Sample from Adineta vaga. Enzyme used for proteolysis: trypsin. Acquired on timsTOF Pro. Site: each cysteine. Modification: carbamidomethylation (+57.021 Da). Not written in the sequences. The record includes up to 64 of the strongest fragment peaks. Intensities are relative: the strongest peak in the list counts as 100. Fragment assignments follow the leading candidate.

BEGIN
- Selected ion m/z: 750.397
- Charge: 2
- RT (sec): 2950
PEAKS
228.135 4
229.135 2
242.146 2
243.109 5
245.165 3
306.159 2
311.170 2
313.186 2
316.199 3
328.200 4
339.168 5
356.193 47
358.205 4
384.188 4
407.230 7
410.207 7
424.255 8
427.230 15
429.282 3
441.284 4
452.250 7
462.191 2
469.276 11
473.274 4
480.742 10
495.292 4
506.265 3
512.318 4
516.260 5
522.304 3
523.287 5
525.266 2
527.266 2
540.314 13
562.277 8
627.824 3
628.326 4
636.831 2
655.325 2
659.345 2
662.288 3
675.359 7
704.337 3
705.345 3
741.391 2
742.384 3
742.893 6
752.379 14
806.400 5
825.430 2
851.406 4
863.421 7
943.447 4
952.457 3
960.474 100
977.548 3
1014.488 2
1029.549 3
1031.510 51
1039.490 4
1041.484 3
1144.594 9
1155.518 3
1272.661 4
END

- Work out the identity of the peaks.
  b_2 = 228.14; internal NQ = 243.11; y_2 = 306.16; internal QIA = 313.19; a_3 = 328.20; b_3-NH3 = 339.17; b_3 = 356.19; internal NQIA = 427.23; a_4 = 441.28; b_4-NH3 = 452.25; b_4 = 469.28; y_8++ = 480.74; a_5 = 512.32; y_9++ = 516.26; b_5-H2O = 522.30; b_5-NH3 = 523.29; internal PGMIQ = 527.27; b_5 = 540.31; y_4 = 562.28; y_11++ = 636.83; internal PGMIQQ = 655.33; y_5 = 675.36; parent-H2O++ = 741.39; y_6 = 806.40; b_8 = 825.43; y_7 = 863.42; y_8-NH3 = 943.45; y_8 = 960.47; y_9-NH3 = 1014.49; y_9 = 1031.51; y_10 = 1144.59; y_11 = 1272.66

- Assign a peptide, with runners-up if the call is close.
  #1 INQIAPGMIQQMR | near certain

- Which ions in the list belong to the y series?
  y2, y4, y5, y6, y7, y8, y9, y10 and y11.

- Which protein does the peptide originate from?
  Uncharacterized protein (XAT740_LOCUS45315, A0A815Z2N9, Adineta ricciae), residues 169 to 181.

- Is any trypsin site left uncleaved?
  No missed cleavages.

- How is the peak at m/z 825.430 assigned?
  m/z 825.430 represents b_8, namely the first 8 residues (INQIAPGM), charge 1+.